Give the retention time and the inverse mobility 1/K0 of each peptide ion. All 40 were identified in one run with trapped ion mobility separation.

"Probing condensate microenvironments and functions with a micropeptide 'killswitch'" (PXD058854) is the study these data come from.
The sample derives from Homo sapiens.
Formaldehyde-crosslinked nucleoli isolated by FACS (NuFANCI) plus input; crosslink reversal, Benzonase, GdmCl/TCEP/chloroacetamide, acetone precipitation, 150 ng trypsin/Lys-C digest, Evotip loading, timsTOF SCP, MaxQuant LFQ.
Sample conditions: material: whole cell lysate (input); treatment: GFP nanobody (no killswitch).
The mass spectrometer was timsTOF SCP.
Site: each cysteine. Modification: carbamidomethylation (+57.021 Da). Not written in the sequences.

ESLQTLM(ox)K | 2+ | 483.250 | 28.8 min | 0.820
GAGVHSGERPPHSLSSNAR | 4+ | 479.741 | 11.8 min | 0.837
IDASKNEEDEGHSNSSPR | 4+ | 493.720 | 11.0 min | 0.828
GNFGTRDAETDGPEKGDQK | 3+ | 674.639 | 12.5 min | 0.895
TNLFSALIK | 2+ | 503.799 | 47.7 min | 0.830
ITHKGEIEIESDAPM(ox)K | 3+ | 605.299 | 21.8 min | 0.884
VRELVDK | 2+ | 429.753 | 12.3 min | 0.788
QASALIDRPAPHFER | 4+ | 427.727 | 24.8 min | 0.806
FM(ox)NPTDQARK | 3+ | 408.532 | 16.1 min | 0.729
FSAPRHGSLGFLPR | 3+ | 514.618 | 30.8 min | 0.824
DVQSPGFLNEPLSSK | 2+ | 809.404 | 37.8 min | 1.062
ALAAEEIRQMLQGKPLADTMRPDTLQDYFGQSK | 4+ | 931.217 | 52.7 min | 1.035
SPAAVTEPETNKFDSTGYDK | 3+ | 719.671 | 24.1 min | 0.952
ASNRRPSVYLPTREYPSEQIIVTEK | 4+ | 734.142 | 32.9 min | 0.989
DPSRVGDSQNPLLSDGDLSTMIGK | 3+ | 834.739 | 44.5 min | 0.937
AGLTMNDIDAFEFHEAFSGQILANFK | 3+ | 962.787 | 59.9 min | 1.054
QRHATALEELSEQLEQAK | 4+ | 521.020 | 39.7 min | 0.828
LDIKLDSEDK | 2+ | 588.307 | 24.8 min | 0.929
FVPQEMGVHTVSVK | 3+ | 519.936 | 29.5 min | 0.815
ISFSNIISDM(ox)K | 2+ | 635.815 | 47.7 min | 0.936
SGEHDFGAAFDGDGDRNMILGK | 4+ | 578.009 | 36.0 min | 0.875
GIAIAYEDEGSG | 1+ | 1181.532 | 30.0 min | 1.428
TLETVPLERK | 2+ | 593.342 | 22.1 min | 0.941
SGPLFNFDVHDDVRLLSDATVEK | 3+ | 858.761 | 51.4 min | 1.059
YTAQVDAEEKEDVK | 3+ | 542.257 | 15.6 min | 0.837
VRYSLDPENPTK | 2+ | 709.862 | 22.7 min | 0.989
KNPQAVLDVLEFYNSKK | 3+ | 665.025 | 43.0 min | 0.958
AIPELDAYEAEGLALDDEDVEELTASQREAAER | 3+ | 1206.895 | 51.4 min | 1.122
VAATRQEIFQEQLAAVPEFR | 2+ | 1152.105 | 43.5 min | 1.261
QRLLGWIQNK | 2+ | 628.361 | 33.1 min | 0.946
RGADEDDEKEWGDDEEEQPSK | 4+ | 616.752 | 15.3 min | 0.866
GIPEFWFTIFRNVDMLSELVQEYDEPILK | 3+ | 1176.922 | 65.3 min | 1.154
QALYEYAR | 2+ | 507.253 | 22.3 min | 0.871
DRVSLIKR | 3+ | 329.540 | 14.6 min | 0.669
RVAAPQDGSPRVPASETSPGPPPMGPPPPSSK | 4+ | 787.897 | 26.7 min | 1.027
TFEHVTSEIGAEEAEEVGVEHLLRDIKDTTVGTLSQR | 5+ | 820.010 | 55.5 min | 0.974
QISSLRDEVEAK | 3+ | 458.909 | 20.5 min | 0.796
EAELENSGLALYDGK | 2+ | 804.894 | 34.6 min | 1.049
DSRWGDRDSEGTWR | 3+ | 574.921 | 18.8 min | 0.806
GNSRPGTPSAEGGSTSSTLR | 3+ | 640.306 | 13.9 min | 0.857